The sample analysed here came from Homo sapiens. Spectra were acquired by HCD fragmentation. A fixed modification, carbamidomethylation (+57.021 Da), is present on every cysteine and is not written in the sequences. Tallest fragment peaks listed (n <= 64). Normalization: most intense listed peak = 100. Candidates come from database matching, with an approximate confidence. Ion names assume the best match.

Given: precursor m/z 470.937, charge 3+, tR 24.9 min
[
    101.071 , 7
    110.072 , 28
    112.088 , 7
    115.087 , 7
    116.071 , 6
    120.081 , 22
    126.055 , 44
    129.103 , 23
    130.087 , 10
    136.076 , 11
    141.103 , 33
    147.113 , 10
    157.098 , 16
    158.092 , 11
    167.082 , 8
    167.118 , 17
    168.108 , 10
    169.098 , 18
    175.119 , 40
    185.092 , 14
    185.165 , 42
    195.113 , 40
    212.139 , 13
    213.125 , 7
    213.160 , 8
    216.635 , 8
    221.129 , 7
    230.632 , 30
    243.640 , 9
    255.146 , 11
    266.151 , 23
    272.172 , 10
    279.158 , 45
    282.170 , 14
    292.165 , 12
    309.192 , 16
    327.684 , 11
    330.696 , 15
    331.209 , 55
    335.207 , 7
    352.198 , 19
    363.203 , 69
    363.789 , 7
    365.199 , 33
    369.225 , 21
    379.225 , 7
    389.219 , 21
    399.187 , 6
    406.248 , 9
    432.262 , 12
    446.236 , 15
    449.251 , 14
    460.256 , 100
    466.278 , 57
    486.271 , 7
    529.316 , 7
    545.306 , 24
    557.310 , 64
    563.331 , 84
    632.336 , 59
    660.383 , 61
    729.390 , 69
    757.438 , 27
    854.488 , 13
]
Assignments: {"y1 +R": 175.119, "y2 +P": 272.172, "y3 +P": 369.225, "y4 +P": 466.278, "y5 +P": 563.331, "y5^2+": 282.170, "y6 +P": 660.383, "y6^2+": 330.696, "y7 +P": 757.438, "y7^2+": 379.225, "y8 +P": 854.488, "b2 +PA": 169.098, "b3 +P": 266.151, "b4 +P": 363.203, "b5 +P": 460.256, "b6 +P": 557.310, "y1-NH3": 158.092, "y2-NH3": 255.146, "y3-NH3": 352.198, "y4-NH3": 449.251, "a2": 141.103, "a4": 335.207, "a5": 432.262, "a6": 529.316, "int PP-CO": 167.118, "int PP": 195.113, "int PPP": 292.165, "int PPPP": 389.219, "int PPPPP": 486.271, "R-NH3 immonium": 112.088}
Plausible peptides:
1. PAPPPPPPPPPPPR (prob. 0.99)
Intensity explained: 55%
Cleavages seen: 12 of 13
Observed mass: 1409.789 Da
Order not shown by the fragments: P1-A2